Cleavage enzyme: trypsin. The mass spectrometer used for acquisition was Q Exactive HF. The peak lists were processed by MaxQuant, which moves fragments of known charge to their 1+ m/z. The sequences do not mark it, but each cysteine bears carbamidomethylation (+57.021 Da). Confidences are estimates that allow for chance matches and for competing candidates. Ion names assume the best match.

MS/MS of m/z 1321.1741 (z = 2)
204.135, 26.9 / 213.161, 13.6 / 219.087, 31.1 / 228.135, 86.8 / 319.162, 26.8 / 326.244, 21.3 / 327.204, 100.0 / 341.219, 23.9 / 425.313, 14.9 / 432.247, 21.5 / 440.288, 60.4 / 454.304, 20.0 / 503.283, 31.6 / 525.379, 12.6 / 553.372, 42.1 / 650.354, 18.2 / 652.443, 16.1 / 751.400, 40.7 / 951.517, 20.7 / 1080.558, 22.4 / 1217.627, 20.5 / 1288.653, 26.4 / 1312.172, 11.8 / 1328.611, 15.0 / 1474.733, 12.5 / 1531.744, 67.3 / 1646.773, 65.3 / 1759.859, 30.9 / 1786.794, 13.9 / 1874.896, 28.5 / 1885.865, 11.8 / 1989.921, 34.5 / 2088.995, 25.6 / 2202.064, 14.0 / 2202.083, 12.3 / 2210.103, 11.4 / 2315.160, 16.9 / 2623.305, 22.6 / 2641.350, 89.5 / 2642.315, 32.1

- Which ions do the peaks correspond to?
  204.135 -> y2 +GK | 319.162 -> y3 +D | 432.247 -> y4 +L | 503.283 -> y5 +A | 650.354 -> y6 +F | 751.400 -> y7 +T | 951.517 -> y9 +TV | 1080.558 -> y10 +E | 1217.627 -> y11 +H | 1288.653 -> y12 +A | 1474.733 -> y14 +GE | 1531.744 -> y15 +G | 1646.773 -> y16 +N[+0.9840] | 1759.859 -> y17 +L | 1874.896 -> y18 +D | 1989.921 -> y19 +D | 2088.995 -> y20 +V | 2202.064 -> y21 +L | 2315.160 -> y22 +L | 228.135 -> b2 +VQ | 327.204 -> b3 +V | 440.288 -> b4 +L | 553.372 -> b5 +L | 652.443 -> b6 +V | 2210.103 -> b21 | 525.379 -> a5 | 1312.172 -> precursor-H2O(2+) | 2641.350 -> precursor | 213.161 -> VL internal | 326.244 -> VLL internal | 341.219 -> QVL internal | 425.313 -> VLLV internal | 454.304 -> QVLL internal

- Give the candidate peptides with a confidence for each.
  VQVLLVDDLN[+0.9840]GGEAHETVTFALDGK
Chance of being right: 99%

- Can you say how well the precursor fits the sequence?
  Referenced to the computed m/z of 1321.1714, the error is +2.0 ppm.

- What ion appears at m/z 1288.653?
  m/z 1288.653 = y12; the last 12 residues (AHETVTFALDGK), charge 1+.

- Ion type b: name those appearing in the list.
  b2, b3, b4, b5, b6 and b21.